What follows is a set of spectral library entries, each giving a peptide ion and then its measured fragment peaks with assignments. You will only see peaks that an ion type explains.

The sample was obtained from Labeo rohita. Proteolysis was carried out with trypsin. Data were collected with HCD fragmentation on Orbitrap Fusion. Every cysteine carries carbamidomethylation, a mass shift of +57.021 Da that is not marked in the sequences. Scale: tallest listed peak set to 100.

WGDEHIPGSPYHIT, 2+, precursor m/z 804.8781
110.0703	60	H immonium
159.0905	5	W immonium
223.1536	11	internal-HI-28
233.1481	4	y2
251.1487	17	internal-HI
267.1071	9	internal-EH
370.2054	21	y3
380.1907	6	internal-EHI
382.1337	4	internal-DEH
398.1800	7	internal-PYH
439.1545	5	internal-GDEH
488.1725	4	b4
502.2271	5	internal-PGSPY
511.2635	6	internal-PYHI
597.2380	18	a5
607.2267	4	b5-18
625.2323	53	b5
630.3210	13	y5
639.2840	29	internal-PGSPYH
679.7928	4	b12-18^2
680.2911	4	b12-18^2 isotope
688.8002	46	b12^2
710.3205	40	a6
717.3516	3	y6
720.3072	6	b6-18
738.3152	100	b6
745.3417	10	b13^2
774.3721	4	y7
795.8651	4	precursor-18^2
796.3621	5	precursor-17^2
853.4131	8	y8-18
871.4240	97	y8
961.4089	4	b9-18
979.4198	11	b9
984.5074	11	y9
1121.5625	4	y10
1211.5356	4	a11
1239.5326	37	b11
ID confidence: near certain